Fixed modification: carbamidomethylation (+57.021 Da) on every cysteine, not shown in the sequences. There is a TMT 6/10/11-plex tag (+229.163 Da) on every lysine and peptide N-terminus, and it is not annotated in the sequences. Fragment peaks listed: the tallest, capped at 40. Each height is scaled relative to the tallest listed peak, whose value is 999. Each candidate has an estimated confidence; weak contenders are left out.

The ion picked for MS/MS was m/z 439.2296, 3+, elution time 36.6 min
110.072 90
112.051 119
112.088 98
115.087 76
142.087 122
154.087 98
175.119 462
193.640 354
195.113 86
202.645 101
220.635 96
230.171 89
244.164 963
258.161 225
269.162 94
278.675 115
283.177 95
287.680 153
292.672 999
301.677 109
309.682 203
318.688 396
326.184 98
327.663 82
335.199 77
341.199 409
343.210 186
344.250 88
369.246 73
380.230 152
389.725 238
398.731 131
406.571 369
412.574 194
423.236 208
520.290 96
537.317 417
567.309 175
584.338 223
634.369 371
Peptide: RES[+79.9663]PPPPAR
Match probability: 99%
Also possible: none found
Chemical formula: C51[13C]4H92N16[15N]O18P; Calculated monoisotopic mass: 1314.6648 Da; Precursor mass error: +1.6 ppm; Explained intensity: 59%; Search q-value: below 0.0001; Protein: Serine/threonine-protein kinase PAK 4 (Pak4, Q8BTW9); Position in protein: 102-110
Assignments:
b3-H3PO4++: 292.67
y1: 175.12
y5: 537.32
b4-H3PO4++: 341.20
y6: 634.37
precursor-H3PO4+++: 406.57
b1++: 193.64
b5-H3PO4++: 389.73
b2++: 258.16
b3-H3PO4: 584.34
y4-NH3: 423.24
y3: 343.21
y3-NH3: 326.18
immonium R-NH3: 112.09
y4++: 220.64
y5-NH3: 520.29
y5++: 269.16
intact tag: 230.17
internal PP: 195.11

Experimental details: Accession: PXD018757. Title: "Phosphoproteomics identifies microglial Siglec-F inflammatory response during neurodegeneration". Organism: Mus musculus. Experimental condition: method: TMT labelled, phosphopeptide enrichment, LC-MS/MS. Proteolytic enzyme: trypsin. Ion dissociation was performed by HCD.